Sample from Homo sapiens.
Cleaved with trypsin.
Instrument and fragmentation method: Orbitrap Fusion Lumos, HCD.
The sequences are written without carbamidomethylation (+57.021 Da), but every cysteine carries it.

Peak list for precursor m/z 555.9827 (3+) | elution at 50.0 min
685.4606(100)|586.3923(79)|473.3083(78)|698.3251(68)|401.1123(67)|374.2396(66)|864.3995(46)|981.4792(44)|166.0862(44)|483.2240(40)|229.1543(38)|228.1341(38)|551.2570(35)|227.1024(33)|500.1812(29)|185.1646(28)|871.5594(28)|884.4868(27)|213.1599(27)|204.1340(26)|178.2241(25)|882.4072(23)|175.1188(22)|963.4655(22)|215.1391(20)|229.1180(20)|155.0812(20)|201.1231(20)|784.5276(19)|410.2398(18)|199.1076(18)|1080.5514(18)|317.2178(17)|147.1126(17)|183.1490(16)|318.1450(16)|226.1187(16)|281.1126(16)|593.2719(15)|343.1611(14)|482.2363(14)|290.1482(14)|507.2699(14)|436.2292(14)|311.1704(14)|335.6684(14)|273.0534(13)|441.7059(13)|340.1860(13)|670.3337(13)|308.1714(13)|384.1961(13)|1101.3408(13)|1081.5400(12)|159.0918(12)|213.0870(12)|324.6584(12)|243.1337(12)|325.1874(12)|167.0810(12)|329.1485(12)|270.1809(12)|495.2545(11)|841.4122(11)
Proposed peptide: GLHQDFPSVVLVGLGK (99%)
Modified residues: none
Calculated monoisotopic mass: 1664.9250 Da
Backbone bonds with an ion: 13 of 15
Protein's organism: Homo sapiens
Neutral mass: 1664.926 Da
Cleavage: one end was not made by the enzyme
Order not fixed by the main ion series: G1-H3
Matched peaks:
147.11 → y1+
204.13 → y2+
317.22 → y3+
374.24 → y4+
473.31 → y5+
586.39 → y6+
685.46 → y7+
784.53 → y8+
871.56 → y9+
308.17 → b3+
436.23 → b4+
551.26 → b5+
698.33 → b6+
882.41 → b8+
441.71 → b8++
981.48 → b9+
1080.55 → b10+
864.40 → b8-H2O+
963.47 → b9-H2O+
482.24 → b9-H2O++
670.33 → a6+
185.16 → internal VL-CO
213.16 → internal VL
228.13 → internal GLG
270.18 → internal LVG